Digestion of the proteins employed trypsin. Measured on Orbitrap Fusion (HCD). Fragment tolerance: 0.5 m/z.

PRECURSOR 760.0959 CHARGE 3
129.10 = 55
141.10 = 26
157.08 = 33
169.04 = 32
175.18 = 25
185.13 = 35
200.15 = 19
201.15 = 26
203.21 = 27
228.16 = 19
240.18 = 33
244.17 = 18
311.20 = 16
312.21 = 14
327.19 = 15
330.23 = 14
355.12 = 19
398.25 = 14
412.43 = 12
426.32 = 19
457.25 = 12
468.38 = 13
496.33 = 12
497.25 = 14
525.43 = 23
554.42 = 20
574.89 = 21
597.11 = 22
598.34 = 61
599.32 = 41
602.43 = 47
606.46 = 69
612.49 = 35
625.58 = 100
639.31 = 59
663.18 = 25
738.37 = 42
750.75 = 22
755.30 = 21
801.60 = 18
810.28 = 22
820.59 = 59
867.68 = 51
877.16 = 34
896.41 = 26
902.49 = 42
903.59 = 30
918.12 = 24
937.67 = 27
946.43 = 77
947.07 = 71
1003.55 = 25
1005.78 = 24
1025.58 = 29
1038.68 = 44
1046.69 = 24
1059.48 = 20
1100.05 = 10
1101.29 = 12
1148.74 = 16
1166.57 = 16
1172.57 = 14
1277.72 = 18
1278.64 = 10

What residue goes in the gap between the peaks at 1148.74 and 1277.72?
For a gap of 128.98, the match is glutamate (E), with residue mass 129.04.

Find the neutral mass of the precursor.
2277.266 Da, i.e. (m/z − 1.00728) × 3.

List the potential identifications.
RGVLKPGVELVEPTSGNTGIALA
How sure: 99%
Competing matches: none

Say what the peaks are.
203.21 [y2]; 157.08 [b3++]; 426.32 [b4]; 554.42 [b5]; 355.12 [b7++]; 525.43 [b10++]; 1148.74 [b11]; 574.89 [b11++]; 1277.72 [b12]; 639.31 [b12++]; 738.37 [b14++]; 810.28 [b16++]; 867.68 [b17++]; 612.49 [b18+++]; 946.43 [b19++]; 1003.55 [b20++]; 1038.68 [b21++]; 185.13 [y2-H2O]; 801.60 [b16-H2O++]; 937.67 [b19-H2O++]; 129.10 [a1]; 398.25 [a4]; 918.12 [b18++ or y19-H2O++]; 1278.64 [b12 isotope]

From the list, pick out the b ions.
b3, b4, b5, b7, b10, b11, b12, b14, b16, b17, b18, b19, b20 and b21.

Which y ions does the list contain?
y2.

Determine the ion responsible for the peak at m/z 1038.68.
The identity of the m/z 1038.68 peak is b21++: the first 21 residues (RGVLKPGVELVEPTSGNTGIA), charge 2+.